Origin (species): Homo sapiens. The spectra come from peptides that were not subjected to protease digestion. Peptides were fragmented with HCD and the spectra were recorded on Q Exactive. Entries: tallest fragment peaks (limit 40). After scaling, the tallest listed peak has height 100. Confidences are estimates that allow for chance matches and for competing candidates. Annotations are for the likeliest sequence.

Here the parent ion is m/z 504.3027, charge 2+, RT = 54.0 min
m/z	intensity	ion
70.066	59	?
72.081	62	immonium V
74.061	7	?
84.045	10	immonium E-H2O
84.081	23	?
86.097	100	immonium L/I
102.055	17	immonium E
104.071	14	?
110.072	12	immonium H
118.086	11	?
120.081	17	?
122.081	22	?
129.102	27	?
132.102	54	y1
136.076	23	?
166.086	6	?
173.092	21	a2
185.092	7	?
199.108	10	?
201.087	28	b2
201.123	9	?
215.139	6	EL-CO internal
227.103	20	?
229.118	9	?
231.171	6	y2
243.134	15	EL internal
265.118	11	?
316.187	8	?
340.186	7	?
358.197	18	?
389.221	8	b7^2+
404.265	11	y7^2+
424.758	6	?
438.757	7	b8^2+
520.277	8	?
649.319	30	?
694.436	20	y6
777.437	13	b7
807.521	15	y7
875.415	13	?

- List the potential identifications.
  AELGIRHVL
Match probability: 99%
Likely interfering peptide: KEYVEPEL (2+), giving y3 358.197, b4 520.277, b5 649.319, b7 875.415